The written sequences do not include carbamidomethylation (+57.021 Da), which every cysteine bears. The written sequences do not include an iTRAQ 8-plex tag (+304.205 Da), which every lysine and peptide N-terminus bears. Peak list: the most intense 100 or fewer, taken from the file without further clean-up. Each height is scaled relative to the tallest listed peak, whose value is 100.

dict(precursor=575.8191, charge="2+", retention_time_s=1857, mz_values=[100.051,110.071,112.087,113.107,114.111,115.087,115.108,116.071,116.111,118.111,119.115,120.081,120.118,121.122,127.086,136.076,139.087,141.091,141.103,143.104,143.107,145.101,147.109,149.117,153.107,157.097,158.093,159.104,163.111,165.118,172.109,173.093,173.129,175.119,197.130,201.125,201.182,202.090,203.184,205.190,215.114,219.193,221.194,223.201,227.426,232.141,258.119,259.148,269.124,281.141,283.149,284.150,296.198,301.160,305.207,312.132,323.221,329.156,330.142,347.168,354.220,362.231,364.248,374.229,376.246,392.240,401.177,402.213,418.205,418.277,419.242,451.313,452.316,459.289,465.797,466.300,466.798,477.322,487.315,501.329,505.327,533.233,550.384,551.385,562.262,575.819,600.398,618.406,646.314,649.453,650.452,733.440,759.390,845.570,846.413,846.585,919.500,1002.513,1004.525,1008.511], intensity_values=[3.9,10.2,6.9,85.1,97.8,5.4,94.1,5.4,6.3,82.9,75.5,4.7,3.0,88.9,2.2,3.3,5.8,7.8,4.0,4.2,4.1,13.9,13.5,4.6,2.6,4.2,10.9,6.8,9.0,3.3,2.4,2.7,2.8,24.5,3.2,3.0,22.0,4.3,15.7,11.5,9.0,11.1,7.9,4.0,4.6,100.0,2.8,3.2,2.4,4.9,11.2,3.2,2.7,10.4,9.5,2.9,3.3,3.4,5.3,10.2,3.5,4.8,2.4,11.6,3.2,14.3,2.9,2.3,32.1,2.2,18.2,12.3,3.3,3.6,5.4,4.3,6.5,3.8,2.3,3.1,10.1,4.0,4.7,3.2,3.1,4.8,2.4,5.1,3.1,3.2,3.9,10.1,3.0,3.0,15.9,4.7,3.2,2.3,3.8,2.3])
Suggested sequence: SLLDAN[+0.9840]GR
How sure: 99%
Runners-up: none
Modifications: deamidation on N6 | Molecular formula: C41[13C]7H83N14[15N]O17 | Intensity explained: 67%
Marked peaks: 112.087 Imm-R-17 | 113.107 tag reporter | 114.111 tag reporter | 115.108 tag reporter | 116.111 tag reporter | 118.111 tag reporter | 119.115 tag reporter | 120.118 tag reporter | 121.122 tag reporter | 158.093 y1-17 | 175.119 y1 | 215.114 y2-17 | 232.141 y2 | 258.119 y5-18^2 | 329.156 y3-18 | 330.142 y3-17 | 347.168 y3 | 364.248 a1 | 392.240 b1 | 401.177 y4-17 | 418.205 y4 | 487.315 b2-18 | 505.327 b2 | 533.233 y5 | 575.819 parent^2 | 600.398 b3-18 | 618.406 b3 | 646.314 y6 | 733.440 b4 | 759.390 y7 | 919.500 b6

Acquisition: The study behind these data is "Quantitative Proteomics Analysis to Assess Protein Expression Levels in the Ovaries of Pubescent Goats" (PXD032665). Origin (species): Capra hircus. Sample conditions: strain: Anhui white goat; material: ovary; itraq mix: prepubertal and pubertal ovaries. Digested with trypsin. Analysis was carried out on Q Exactive HF.